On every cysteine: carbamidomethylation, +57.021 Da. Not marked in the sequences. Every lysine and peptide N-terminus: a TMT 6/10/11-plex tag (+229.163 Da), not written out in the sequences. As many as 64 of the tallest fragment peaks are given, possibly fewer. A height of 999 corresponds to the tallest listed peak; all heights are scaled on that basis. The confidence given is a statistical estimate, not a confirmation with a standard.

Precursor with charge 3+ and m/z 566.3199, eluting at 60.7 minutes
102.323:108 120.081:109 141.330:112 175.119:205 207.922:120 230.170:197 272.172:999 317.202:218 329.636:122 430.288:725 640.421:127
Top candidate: SLPIEPTVPFDPR, probability 90%
Modified residues: only the fixed ones
Molecular formula: C76[13C]4H126N17[15N]O22
Precursor mass error: -1.2 ppm
Share of listed intensity explained: 85%
Backbone bonds with an ion: 5 of 12
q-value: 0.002
Protein's organism: Danio rerio
Neutral mass: 1695.938 Da
Residues whose order the peaks leave open: P3-I4, E5-D11
Peak annotations: y1 at 175.119; y2 at 272.172; b1 at 317.202; b2 at 430.288; b4 at 640.421; Imm-F at 120.081; cleaved tag at 230.170

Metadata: Sample organism: Danio rerio. Sample details: material: testis; time: 21 days exposure. Proteolytic enzyme: trypsin. Data were collected on Q Exactive.